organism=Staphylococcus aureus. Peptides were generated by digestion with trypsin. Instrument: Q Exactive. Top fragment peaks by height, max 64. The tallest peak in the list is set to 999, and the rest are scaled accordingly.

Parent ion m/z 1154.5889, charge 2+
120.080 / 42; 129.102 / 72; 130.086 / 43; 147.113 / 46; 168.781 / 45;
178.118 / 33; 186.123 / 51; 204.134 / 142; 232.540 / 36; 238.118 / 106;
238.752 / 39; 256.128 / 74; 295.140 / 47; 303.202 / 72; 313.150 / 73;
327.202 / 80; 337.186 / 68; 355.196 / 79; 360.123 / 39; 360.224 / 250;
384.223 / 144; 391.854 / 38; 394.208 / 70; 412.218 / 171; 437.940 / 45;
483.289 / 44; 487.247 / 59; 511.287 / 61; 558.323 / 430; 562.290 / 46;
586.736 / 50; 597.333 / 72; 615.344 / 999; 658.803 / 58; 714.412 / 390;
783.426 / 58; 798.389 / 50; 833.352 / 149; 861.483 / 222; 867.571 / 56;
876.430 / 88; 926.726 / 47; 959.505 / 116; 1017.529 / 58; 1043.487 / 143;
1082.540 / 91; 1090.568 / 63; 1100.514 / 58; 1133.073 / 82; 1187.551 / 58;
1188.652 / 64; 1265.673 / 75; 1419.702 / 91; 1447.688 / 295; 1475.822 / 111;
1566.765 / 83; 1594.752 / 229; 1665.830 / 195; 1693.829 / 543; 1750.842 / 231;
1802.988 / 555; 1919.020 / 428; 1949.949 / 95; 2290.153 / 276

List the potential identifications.
AGFDDGNRPIGSFLFVGPTGVGK
Confidence: high, 99%
Also possible: none

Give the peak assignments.
120.080 = imm(F) | 129.102 = y1-H2O | 130.086 = y1-NH3 | 147.113 = y1 | 186.123 = y2-H2O | 204.134 = y2 | 238.118 = int(GPT-H2O) | 256.128 = int(GPT) | 303.202 = y3 | 313.150 = int(GPTG) | 355.196 = int(PIGS) | 360.224 = y4 | 412.218 = int(PTGVG) | 558.323 = y6 | 597.333 = y7-H2O | 615.344 = y7 | 658.803 = b13-H2O++ | 714.412 = y8 | 833.352 = b8 | 861.483 = y9 | 959.505 = y19++ | 1043.487 = b10 | 1100.514 = b11 | 1187.551 = b12 | 1419.702 = a14 | 1447.688 = b14 | 1475.822 = y15 | 1566.765 = a15 | 1594.752 = b15 | 1665.830 = a16 | 1693.829 = b16 | 1750.842 = b17 | 1802.988 = y18

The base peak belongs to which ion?
mz=615.344; ion=y7; description=the last 7 residues (GPTGVGK), charge 1+

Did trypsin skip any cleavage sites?
None present.